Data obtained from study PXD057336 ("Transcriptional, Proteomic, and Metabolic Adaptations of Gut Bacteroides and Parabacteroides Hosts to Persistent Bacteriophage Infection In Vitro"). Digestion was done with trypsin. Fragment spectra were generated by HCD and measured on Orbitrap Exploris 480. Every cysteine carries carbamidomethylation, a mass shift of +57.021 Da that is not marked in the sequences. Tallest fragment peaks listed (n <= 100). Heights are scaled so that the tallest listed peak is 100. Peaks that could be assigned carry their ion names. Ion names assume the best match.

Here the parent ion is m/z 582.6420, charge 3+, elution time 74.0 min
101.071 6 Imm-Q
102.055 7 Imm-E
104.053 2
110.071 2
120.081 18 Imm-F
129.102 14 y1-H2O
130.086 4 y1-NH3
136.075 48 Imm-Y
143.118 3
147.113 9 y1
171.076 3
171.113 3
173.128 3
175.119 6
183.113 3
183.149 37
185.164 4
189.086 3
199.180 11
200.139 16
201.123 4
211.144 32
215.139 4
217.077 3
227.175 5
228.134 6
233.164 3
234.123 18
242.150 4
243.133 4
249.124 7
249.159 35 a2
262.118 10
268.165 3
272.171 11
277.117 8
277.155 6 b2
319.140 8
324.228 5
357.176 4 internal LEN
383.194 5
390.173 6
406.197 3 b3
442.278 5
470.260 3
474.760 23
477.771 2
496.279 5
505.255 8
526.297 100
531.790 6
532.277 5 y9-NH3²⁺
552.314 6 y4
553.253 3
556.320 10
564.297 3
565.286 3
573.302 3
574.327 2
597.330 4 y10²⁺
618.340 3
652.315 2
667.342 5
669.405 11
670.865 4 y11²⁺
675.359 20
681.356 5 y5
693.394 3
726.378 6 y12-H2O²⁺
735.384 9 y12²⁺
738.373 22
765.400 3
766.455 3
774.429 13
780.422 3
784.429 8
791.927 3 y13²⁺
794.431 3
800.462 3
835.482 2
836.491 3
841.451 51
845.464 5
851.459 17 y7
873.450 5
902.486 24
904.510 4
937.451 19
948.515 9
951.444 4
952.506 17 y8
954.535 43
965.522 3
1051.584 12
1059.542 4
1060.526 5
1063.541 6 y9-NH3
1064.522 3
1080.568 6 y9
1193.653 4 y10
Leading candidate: YIEFLQTGLENYKK
Probability: 99%
Mods: none
Monoisotopic mass: 1744.9036 Da
Precursor error: +0.3 ppm
Explained intensity: 26%
Backbone bonds with an ion: 10 of 13
Residues whose order the peaks leave open: G8-L9, N11-K13
Likely interfering peptide: LPLGDINGIPR, 2+, precursor 582.84. Ions: 175.119 (y1), 211.144 (b2), 272.171 (y2), 324.228 (b3), 442.278 (y4), 496.279 (b5), 556.320 (y5), 669.405 (y6), 780.422 (b8), 784.429 (y7), 841.451 (y8), 954.535 (y9), 1051.584 (y10)